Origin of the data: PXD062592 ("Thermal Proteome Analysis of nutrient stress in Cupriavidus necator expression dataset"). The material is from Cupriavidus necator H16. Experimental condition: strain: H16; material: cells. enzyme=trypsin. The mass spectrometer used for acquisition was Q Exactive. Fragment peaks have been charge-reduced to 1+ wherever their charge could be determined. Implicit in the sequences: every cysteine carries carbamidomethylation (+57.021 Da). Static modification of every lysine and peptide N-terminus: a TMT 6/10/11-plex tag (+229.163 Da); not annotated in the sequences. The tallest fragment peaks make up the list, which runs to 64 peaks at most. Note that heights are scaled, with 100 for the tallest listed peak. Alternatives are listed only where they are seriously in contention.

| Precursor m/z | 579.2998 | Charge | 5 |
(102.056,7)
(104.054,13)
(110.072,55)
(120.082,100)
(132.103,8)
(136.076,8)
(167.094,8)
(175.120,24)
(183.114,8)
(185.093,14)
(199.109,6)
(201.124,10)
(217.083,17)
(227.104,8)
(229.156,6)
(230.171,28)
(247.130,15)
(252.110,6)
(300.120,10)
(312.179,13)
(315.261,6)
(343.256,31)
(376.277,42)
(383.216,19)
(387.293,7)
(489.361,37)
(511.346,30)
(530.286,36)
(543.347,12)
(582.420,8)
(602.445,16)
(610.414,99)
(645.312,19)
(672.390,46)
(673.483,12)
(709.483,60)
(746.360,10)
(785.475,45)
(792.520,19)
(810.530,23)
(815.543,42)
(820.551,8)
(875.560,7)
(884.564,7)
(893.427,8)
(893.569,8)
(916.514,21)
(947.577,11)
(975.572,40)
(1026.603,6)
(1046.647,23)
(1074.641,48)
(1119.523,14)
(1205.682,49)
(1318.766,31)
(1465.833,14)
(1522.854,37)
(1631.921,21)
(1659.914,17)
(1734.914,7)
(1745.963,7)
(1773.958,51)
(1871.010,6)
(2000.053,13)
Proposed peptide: KLDCVMLFGHNPEFTDFAHR
Estimated probability: 0.98
PTMs: only the fixed ones
Elemental formula: C125[13C]8H200N32[15N]2O34S2
Calculated mass: 2891.4617 Da
Mass error: +0.3 ppm
Explained intensity: 55%
Bonds covered: 17 of 19
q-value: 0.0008
From protein: Histidine phosphatase family protein (H16_B0210, Q0K4R3)
Position in protein: 101-120
Protein's organism: Cupriavidus necator
Order not shown by the fragments: K1-D3
Interpreted peaks:
(102.056,7) imm. E
(104.054,13) imm. M
(110.072,55) imm. H
(120.082,100) imm. F
(132.103,8) n/a
(136.076,8) n/a
(167.094,8) n/a
(175.120,24) y1
(183.114,8) n/a
(185.093,14) n/a
(199.109,6) internal PE-CO
(201.124,10) n/a
(217.083,17) internal TD
(227.104,8) internal PE
(229.156,6) n/a
(230.171,28) whole tag
(247.130,15) n/a
(252.110,6) internal HN
(300.120,10) n/a
(312.179,13) y2
(315.261,6) n/a
(343.256,31) n/a
(376.277,42) n/a
(383.216,19) y3
(387.293,7) n/a
(489.361,37) n/a
(511.346,30) n/a
(530.286,36) y4
(543.347,12) n/a
(582.420,8) n/a
(602.445,16) n/a
(610.414,99) n/a
(645.312,19) y5
(672.390,46) n/a
(673.483,12) n/a
(709.483,60) n/a
(746.360,10) y6
(785.475,45) n/a
(792.520,19) n/a
(810.530,23) n/a
(815.543,42) b3
(820.551,8) n/a
(875.560,7) n/a
(884.564,7) n/a
(893.427,8) y7
(893.569,8) n/a
(916.514,21) n/a
(947.577,11) a4
(975.572,40) b4
(1026.603,6) n/a
(1046.647,23) a5
(1074.641,48) b5
(1119.523,14) y9
(1205.682,49) b6
(1318.766,31) b7
(1465.833,14) b8
(1522.854,37) b9
(1631.921,21) a10
(1659.914,17) b10
(1734.914,7) n/a
(1745.963,7) a11
(1773.958,51) b11
(1871.010,6) b12
(2000.053,13) b13